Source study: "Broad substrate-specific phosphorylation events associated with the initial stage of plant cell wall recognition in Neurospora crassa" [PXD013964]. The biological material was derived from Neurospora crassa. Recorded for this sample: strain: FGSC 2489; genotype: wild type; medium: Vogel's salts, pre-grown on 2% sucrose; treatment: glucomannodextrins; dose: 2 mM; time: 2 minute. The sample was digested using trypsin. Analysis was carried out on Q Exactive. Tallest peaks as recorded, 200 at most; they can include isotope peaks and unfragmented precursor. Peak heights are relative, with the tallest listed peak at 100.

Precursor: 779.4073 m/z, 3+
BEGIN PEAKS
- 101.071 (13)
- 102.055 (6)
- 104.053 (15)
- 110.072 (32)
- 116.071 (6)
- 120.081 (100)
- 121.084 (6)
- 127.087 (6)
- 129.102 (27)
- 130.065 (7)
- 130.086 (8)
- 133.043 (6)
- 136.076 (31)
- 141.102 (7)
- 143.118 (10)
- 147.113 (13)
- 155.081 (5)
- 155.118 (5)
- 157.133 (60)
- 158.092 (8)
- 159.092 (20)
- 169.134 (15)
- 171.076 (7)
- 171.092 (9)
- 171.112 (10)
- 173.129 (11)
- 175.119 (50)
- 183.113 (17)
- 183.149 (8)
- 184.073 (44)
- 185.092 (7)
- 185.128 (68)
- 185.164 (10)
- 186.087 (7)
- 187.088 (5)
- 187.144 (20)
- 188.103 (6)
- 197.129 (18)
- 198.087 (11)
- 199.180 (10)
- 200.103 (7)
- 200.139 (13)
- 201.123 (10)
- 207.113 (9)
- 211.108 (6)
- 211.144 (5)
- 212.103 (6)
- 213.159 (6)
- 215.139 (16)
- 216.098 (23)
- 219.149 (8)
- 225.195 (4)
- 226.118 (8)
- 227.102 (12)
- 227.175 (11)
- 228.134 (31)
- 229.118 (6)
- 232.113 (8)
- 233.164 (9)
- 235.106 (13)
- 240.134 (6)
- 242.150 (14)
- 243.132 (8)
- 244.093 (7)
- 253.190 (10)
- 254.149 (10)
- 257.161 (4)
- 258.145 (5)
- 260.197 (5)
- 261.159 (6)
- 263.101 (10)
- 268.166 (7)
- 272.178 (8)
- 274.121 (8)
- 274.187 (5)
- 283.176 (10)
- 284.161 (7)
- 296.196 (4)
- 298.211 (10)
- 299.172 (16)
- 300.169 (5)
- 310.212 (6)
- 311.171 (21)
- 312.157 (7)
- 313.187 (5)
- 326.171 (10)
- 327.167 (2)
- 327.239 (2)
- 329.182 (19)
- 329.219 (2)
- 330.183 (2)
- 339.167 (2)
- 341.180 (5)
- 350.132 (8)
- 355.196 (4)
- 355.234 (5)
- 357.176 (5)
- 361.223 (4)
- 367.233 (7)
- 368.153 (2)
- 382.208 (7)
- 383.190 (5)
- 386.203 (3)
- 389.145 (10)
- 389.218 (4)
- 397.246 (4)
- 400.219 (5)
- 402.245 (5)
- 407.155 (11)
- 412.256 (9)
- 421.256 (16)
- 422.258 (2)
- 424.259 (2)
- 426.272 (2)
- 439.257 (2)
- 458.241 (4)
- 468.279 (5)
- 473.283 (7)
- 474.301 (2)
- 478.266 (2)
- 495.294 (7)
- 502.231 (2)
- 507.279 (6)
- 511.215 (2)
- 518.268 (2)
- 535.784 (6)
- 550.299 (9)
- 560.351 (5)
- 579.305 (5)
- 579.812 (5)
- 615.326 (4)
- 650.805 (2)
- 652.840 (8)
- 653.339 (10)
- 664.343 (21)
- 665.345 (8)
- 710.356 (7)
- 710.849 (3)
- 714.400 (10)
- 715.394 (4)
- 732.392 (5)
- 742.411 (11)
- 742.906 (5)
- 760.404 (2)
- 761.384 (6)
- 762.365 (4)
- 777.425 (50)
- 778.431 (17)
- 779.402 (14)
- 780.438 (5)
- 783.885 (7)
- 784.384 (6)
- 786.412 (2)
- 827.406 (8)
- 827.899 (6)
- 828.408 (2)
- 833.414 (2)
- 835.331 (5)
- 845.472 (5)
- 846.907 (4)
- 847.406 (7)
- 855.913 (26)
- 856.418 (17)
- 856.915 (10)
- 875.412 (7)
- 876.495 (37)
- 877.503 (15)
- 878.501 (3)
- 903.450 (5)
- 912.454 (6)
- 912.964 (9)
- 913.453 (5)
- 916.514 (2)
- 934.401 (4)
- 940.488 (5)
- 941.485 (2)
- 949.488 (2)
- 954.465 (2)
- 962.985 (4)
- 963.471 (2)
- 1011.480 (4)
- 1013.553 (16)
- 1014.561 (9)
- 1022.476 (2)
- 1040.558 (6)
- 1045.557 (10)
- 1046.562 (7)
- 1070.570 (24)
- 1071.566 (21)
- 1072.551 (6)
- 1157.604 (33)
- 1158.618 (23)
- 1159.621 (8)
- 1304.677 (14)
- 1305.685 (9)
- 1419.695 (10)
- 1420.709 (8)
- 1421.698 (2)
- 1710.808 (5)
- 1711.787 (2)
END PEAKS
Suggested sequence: LALNTLGSFDFSGHVLNEFVR (99%)
Modified residues: none | Molecular formula: C107H162N28O31 | Monoisotopic mass: 2335.1961 Da | Precursor error: +1.7 ppm | Cleavages seen: 19 of 20 | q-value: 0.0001 | From protein: Serine/threonine-protein kinase TOR (NCU05608, Q7S6V7) | Measured neutral mass: 2335.200 Da
What each peak is: imm E = 102.055; imm H = 110.072; imm F = 120.081; imm F isotope = 121.084; int. LG-CO = 143.118; a2 = 157.133; y1-NH3 = 158.092; int. LG = 171.112; y1 = 175.119; b2 = 185.128; int. VL-CO = 185.164; int. TL-CO = 187.144; int. NT-CO = 188.103; int. TL-H2O = 197.129; int. NT-H2O = 198.087; int. LN-CO = 200.139; int. SF-CO = 207.113; int. VL = 213.159; int. TL = 215.139; int. NT = 216.098; int. LN = 228.134; int. SF = 235.106; int. LGS-H2O = 240.134; int. NE = 244.093; y2-NH3 = 257.161; int. LGS = 258.145; int. FD = 263.101; y2 = 274.187; b3 = 298.211; int. ALN = 299.172; int. LNT-H2O = 311.171; int. LNT = 329.182; int. LNT isotope = 330.183; int. LNE-H2O = 339.167; int. SFD = 350.132; int. LNE = 357.176; int. NTLG = 386.203; y6^2+ = 389.218; int. ALNT = 400.219; int. GSFD = 407.155; b4 = 412.256; y3 = 421.256; y3 isotope = 422.258; b5-H2O = 495.294; y8^2+ = 507.279; y9^2+ = 535.784; y4 = 550.299; y10^2+ = 579.305; y10^2+ isotope = 579.812; y11^2+ = 652.840; y11^2+ isotope = 653.339; y5 = 664.343; y5 isotope = 665.345; y12^2+ = 710.356; y6-NH3 = 760.404; y6 = 777.425; y6 isotope = 778.431; p^3+ = 779.402; y13^2+ = 783.885; y13^2+ isotope = 784.384; y14^2+ = 827.406; y15-H2O^2+ = 846.907; y15-NH3^2+ = 847.406; y15^2+ = 855.913; y15^2+ isotope = 856.418; y15^2+ 2nd isotope = 856.915; y7 = 876.495; y7 isotope = 877.503; y7 2nd isotope = 878.501; y16-H2O^2+ = 903.450; y16^2+ = 912.454; y17-NH3^2+ = 954.465; y17^2+ = 962.985; y18-NH3^2+ = 1011.480; y8 = 1013.553; y8 isotope = 1014.561; y9 = 1070.570; y9 isotope = 1071.566; b20-H2O^2+ = 1072.551; y10 = 1157.604; y11 = 1304.677; y11 isotope = 1305.685; y12 = 1419.695; y12 isotope = 1420.709; y15 = 1710.808